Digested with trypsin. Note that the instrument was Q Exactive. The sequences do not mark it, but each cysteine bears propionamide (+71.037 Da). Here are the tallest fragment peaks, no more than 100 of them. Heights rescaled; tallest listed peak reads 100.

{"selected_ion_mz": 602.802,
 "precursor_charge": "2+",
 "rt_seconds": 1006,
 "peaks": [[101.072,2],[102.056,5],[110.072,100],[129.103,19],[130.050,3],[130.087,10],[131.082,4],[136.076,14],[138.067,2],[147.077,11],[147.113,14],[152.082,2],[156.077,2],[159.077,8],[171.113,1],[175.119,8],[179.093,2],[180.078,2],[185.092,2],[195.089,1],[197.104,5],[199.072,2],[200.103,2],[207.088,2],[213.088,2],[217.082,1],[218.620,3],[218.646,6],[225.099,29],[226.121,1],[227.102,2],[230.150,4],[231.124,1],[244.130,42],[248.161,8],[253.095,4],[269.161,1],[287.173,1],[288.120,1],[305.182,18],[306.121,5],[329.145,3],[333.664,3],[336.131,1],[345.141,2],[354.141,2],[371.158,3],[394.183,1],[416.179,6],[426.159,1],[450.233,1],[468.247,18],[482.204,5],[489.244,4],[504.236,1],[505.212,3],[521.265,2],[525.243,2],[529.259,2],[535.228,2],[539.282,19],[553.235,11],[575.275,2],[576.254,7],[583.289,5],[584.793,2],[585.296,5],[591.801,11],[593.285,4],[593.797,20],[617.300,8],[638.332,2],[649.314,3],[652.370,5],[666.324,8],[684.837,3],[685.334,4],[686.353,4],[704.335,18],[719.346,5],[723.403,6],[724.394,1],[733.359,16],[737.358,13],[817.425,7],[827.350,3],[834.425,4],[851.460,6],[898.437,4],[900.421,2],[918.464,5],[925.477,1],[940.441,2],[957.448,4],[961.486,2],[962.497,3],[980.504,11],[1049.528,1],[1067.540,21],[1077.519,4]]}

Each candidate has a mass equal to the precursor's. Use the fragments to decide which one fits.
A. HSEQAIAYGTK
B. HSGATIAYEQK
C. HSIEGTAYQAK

A fits best. Tally of matched b and y ions: 19 for A, 5 for B and 4 for C.

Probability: 99%
Assignments:
ion	m/z
Imm-Q	101.07
Imm-E	102.06
Imm-H	110.07
y(1)-H2O	129.10
y(1)-NH3	130.09
int(GT-CO)	131.08
Imm-Y	136.08
y(1)	147.11
int(GT)	159.08
a(2)	197.10
int(SE-H2O)	199.07
int(QA)	200.10
b(2)-H2O	207.09
int(SE)	217.08
b(2)	225.10
y(2)-H2O	230.15
y(2)	248.16
y(3)-H2O	287.17
y(3)	305.18
int(EQA)	329.15
b(6)++	333.66
b(3)-H2O	336.13
int(SEQ)	345.14
b(3)	354.14
int(SEQA)	416.18
y(4)-H2O	450.23
y(4)	468.25
b(4)	482.20
a(5)	525.24
b(5)-H2O	535.23
y(5)	539.28
b(5)	553.24
prec-H2O++	593.80
y(6)	652.37
b(6)	666.32
b(7)-H2O	719.35
y(7)	723.40
b(7)	737.36
y(8)	851.46
b(8)	900.42
b(9)	957.45
y(9)-H2O	962.50
y(9)	980.50
y(10)-H2O	1049.53
y(10)	1067.54